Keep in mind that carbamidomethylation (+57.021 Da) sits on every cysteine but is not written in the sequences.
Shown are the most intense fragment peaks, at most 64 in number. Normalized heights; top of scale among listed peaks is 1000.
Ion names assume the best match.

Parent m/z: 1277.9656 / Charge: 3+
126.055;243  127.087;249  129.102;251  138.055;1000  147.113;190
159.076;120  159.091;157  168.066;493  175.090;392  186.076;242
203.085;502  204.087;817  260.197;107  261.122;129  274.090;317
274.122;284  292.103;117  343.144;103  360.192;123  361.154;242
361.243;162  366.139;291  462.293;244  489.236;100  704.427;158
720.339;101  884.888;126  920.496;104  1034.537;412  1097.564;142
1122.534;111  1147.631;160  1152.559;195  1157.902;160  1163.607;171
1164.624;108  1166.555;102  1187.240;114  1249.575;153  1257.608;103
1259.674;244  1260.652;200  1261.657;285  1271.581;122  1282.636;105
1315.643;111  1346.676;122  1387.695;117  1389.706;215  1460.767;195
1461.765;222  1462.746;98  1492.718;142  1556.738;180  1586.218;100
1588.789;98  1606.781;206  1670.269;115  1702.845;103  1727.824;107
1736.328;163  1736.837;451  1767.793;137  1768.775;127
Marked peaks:
| m/z | ion |
|---|---|
| 147.113 | y1 |
| 260.197 | y2 |
| 361.243 | y3 |
| 462.293 | y4 |
| 704.427 | y6 |
| 920.496 | y8 |
| 1034.537 | y9 |
| 1147.631 | y10 |
| 1261.657 | y11 |
| 1389.706 | y12 |
| 1460.767 | y13 |
| 1702.845 | y15 |
| 203.085 | b2 |
| 274.122 | b3 |
| 361.154 | b4 |
| 720.339 | b7 |
| 1122.534 | b19++ |
| 1736.328 | b30++ |
| 129.102 | y1-H2O |
| 343.144 | b4-H2O |
| 1727.824 | b30-NH3++ |
| 175.090 | a2 |
| 360.192 | internal PYV |
| 489.236 | internal PYVE |
| 1461.765 | y13 iso1 |
| 1736.837 | b30++ iso1 |
Leading candidate: AMASPYVEEYKEQLKQAYNQAQNINTDEITTLK
Conf.: 99%
Runners-up: none close
Mods: none | Calculated monoisotopic mass: 3830.8673 Da | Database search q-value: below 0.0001 | Taxon: Dicentrarchus labrax | Order not shown by the fragments: A1-M2, P5-V7, E8-Y18, T26-D27, E28-I29

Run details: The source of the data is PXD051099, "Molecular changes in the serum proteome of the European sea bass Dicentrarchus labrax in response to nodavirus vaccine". The sample was prepared from Dicentrarchus labrax. Conditions of this sample: material: blood serum. Proteins were subjected to digestion with trypsin. Measured on Orbitrap Exploris 480.